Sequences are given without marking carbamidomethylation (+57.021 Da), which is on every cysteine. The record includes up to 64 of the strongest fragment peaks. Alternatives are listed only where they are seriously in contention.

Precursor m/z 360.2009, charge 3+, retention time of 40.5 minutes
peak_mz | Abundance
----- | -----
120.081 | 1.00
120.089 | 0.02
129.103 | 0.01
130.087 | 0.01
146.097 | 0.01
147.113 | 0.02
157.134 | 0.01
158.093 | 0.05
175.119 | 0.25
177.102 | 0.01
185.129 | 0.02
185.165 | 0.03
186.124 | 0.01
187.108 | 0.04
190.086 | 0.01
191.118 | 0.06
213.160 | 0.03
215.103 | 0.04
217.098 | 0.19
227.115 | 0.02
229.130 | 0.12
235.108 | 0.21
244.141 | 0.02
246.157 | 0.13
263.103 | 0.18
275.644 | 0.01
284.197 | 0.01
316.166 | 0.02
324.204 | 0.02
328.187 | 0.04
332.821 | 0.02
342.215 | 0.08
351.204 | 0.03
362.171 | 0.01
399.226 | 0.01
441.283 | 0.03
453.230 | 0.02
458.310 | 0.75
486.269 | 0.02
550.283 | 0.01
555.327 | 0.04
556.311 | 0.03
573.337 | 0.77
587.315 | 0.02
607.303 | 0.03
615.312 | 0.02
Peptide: SRLEELGFK (confidence 0.95)
Mods: none; Precursor mass error: -0.9 ppm; Matched intensity: 26%; Measured neutral mass: 1077.581 Da
Peak identities:
120.08 → immonium F
129.10 → y1-H2O
130.09 → y1-NH3
147.11 → y1
227.12 → b2-NH3
244.14 → b2
351.20 → y3
486.27 → b4
587.32 → a5
615.31 → b5

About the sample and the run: The sample material stems from Moorella thermoacetica ATCC 39073. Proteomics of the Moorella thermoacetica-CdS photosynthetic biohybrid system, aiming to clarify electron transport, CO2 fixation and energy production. The sample: strain: ATCC 39073. Digestion protease: trypsin. Acquisition details: instrument Orbitrap Fusion Lumos, fragmentation HCD.